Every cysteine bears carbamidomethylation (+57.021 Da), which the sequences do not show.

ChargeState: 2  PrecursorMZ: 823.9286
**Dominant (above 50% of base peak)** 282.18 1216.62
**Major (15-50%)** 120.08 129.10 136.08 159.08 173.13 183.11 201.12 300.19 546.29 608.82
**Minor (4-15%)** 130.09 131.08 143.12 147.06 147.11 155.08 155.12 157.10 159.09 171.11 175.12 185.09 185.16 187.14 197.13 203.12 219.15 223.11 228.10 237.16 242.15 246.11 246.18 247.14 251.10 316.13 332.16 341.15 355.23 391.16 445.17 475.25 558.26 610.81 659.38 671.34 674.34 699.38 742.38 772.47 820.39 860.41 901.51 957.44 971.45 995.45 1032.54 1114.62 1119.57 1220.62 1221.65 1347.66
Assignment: VTVMPSMEIIANDVK
Assignment confidence: 99%
Modifications: none
Chemical formula: C71H123N17O23S2
Monoisotopic mass: 1645.8419 Da
Precursor mass error: +0.4 ppm
Backbone bonds with an ion: 11 of 14
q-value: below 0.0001
Observed mass: 1645.843 Da
Order not fixed by the main ion series: V1-T2, E8-I9, N12-D13
Assignments:
| m/z | ion |
|---|---|
| 129.10 | y1-H2O |
| 130.09 | y1-NH3 |
| 147.11 | y1 |
| 157.10 | internal-PS-CO |
| 173.13 | a2 |
| 183.11 | b2-H2O |
| 185.09 | internal-PS |
| 201.12 | b2 |
| 246.18 | y2 |
| 282.18 | b3-H2O |
| 300.19 | b3 |
| 332.16 | internal-TVM |
| 445.17 | internal-PSME |
| 475.25 | y4 |
| 546.29 | y5 |
| 558.26 | internal-PSMEI |
| 608.82 | y11++ |
| 659.38 | y6 |
| 671.34 | internal-PSMEII |
| 674.34 | y12++ |
| 901.51 | y8 |
| 1032.54 | y9 |
| 1119.57 | y10 |
| 1216.62 | y11 |
| 1347.66 | y12 |

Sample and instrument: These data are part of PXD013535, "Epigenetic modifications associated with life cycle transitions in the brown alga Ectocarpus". Taxonomy: Ectocarpus siliculosus. The sample: strain: Ec32; material: histones from isolated nuclei; extract: acid-extracted histones, SDS-PAGE gel band, protease digest. Peptides were produced with trypsin as the protease. MS instrument: Q Exactive HF-X | fragmentation: HCD.